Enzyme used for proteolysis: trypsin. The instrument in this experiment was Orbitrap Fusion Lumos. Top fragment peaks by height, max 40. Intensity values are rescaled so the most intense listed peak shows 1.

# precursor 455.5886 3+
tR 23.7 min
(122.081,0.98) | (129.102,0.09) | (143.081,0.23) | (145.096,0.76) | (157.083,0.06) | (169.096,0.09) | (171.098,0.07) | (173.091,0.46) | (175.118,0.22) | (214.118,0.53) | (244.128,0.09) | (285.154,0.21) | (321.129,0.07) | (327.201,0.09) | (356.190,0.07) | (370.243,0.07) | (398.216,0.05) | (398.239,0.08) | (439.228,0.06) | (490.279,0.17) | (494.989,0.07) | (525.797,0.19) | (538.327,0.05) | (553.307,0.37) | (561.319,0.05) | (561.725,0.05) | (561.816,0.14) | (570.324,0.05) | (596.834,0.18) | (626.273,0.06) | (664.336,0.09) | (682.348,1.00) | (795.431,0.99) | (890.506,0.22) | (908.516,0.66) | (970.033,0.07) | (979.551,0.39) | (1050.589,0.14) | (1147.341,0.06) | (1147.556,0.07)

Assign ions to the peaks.
175.118 (y1) | 553.307 (y4) | 682.348 (y5) | 795.431 (y6) | 398.216 (y6^2) | 908.516 (y7) | 979.551 (y8) | 490.279 (y8^2) | 1050.589 (y9) | 525.797 (y9^2) | 561.319 (y10^2) | 596.834 (y11^2) | 173.091 (b2) | 244.128 (b3) | 570.324 (b7) | 664.336 (y5-18) | 890.506 (y7-18) | 439.228 (b6-18) | 145.096 (a2) | 143.081 (internal AA) | 214.118 (internal AAA) | 285.154 (internal AAAA) | 327.201 (internal AAAL)

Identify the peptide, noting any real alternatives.
TAAAAALIESYKR
Conf.: 0.99

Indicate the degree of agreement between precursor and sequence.
With a calculated m/z of 455.5893, the error comes to -1.5 ppm.

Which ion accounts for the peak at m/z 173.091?
That peak, m/z 173.091, is b2: the first 2 residues (TA), charge 1+.